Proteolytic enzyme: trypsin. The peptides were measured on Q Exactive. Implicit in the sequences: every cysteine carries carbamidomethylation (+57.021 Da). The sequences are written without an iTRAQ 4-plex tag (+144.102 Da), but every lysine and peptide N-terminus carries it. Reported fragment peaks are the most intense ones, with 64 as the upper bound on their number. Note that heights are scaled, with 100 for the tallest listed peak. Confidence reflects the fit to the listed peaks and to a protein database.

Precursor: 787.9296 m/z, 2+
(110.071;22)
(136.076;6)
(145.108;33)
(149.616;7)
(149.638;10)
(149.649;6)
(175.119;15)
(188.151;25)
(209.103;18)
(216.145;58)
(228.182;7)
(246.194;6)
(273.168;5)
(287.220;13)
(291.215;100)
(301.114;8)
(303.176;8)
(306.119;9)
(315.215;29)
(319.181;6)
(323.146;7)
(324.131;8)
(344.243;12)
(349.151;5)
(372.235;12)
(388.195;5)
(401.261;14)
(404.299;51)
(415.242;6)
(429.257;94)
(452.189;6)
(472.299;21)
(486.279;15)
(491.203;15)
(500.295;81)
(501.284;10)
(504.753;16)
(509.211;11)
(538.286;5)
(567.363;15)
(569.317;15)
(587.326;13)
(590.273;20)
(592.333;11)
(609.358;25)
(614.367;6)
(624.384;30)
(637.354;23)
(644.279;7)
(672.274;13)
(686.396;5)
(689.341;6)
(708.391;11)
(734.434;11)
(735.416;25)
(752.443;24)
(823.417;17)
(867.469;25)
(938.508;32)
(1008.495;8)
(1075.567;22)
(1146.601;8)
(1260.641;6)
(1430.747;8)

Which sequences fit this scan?
AVNAHADQGYIK (99%)

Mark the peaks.
- 291.215: y1
- 429.257: b3
- 500.295: b4
- 216.145: b1
- 404.299: y2
- 145.108: cleaved tag
- 938.508: y7
- 624.384: y4
- 315.215: b2
- 609.358: a5
- 735.416: y5-17
- 188.151: a1
- 867.469: y6
- 752.443: y5
- 637.354: b5
- 110.071: imm. H
- 1075.567: y8
- 472.299: a4
- 209.103: int(AH)
- 823.417: b7
- 504.753: b9(2+)
- 567.363: y3
- 401.261: a3
- 287.220: a2
- 708.391: b6
- 1146.601: y9
- 324.131: int(HAD)
- 1008.495: b9
- 301.114: int(DQG)
- 323.146: int(NAH)
- 136.076: imm. Y
- 1260.641: y10
- 452.189: int(HADQ)
- 349.151: int(QGY)
- 538.286: y8(2+)

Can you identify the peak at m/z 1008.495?
The signal at m/z 1008.495 is annotated b9: the first 9 residues (AVNAHADQG), charge 1+.

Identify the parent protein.
Nipsnap homolog 3A (Nipsnap3a, B1AWZ3), residues 168 to 179.

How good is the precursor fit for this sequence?
The calculated value is m/z 787.9301, and the resulting error is -0.6 ppm.